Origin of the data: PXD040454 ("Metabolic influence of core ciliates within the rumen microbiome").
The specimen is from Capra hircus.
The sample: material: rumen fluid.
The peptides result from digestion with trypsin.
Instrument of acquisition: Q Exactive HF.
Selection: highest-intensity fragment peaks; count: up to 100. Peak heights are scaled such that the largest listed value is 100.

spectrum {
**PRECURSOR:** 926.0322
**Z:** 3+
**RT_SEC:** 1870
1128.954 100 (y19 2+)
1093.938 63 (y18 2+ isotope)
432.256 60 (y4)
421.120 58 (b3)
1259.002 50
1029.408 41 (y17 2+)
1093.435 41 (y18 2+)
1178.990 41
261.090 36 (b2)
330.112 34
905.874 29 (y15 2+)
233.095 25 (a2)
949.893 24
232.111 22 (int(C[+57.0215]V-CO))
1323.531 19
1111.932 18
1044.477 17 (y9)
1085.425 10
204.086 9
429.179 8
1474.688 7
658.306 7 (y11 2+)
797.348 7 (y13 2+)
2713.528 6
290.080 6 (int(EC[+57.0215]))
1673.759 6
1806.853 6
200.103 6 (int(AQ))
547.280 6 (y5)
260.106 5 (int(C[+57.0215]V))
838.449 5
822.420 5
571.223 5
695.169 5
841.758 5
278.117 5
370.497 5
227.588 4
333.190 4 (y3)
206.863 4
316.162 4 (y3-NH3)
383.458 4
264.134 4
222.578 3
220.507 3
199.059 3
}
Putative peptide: MEC[+57.0215]VAQC[+57.0215]SGC[+57.0215]YDRDGNYYDVGTR (very strong)
PTMs: carbamidomethylation on C3, carbamidomethylation on C7 and carbamidomethylation on C10; Chemical formula: C111H166N34O42S4; Calculated mass: 2775.0782 Da; Bonds covered: 12 of 22; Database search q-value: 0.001; Order taken from the database: M1-E2, C7-S8, G9-C10, Y11-D12, R13-D14, G15-Y18, G21-R23